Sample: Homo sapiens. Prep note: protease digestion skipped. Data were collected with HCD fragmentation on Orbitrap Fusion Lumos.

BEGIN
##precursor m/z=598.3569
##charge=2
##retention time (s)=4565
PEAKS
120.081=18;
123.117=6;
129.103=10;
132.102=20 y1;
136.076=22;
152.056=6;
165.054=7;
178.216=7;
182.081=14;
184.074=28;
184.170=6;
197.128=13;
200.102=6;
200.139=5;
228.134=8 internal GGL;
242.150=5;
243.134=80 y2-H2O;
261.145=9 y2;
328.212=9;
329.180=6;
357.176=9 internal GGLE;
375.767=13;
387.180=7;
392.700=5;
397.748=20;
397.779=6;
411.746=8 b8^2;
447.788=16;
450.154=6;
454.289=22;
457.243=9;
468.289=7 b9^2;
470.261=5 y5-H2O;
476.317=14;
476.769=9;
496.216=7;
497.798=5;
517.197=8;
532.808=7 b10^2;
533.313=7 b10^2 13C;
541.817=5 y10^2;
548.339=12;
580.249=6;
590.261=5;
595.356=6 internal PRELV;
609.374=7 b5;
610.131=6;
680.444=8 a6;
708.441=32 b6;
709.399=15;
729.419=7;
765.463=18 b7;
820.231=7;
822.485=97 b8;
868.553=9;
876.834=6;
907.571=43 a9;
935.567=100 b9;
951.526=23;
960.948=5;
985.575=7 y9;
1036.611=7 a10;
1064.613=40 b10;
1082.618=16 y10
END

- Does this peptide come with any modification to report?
  None to report.

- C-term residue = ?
  L/I, leucine or isoleucine.

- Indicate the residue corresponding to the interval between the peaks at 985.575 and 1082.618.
  Gap: 97.043 | Match: proline (P) | Residue mass: 97.053

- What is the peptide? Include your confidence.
  IPRELVGGLEL
Probability: 0.99

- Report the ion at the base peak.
  m/z 935.567 is b9: the first 9 residues (IPRELVGGL), charge 1+.

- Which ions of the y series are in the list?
  y1, y2, y9 and y10.

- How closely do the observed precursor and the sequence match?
  Theory gives m/z 598.3559; the error is then +1.7 ppm.